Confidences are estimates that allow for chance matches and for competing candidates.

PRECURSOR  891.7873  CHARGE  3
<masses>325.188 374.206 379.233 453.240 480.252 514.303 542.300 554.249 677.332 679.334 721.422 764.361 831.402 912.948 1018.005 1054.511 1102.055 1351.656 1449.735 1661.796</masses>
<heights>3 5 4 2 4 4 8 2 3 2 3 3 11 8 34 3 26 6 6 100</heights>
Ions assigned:
y4 480.252
y6 721.422
y13 1449.735
y15 1661.796
y15²⁺ 831.402
y16²⁺ 912.948
y18²⁺ 1018.005
y20²⁺ 1102.055
b4-H2O 325.188
b5-H2O 453.240
internal PLY 374.206
internal PAPL 379.233
internal PAPLY 542.300
Top hit: AVATQPAPLYPDVGQDEAEKLGFEK
Chance of being right: 90%
Other candidates: nothing close
Modified residues: none; Calculated mass: 2672.3334 Da; Explained intensity: 90%; Cleavages seen: 7 of 24; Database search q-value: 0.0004; Observed mass: 2672.340 Da

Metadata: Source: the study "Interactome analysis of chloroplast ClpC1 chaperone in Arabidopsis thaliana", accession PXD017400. Organism: Arabidopsis thaliana. Conditions of this sample: material: rosette leaf, StrepTactin affinity eluate. Enzyme: trypsin. Spectra from Q Exactive.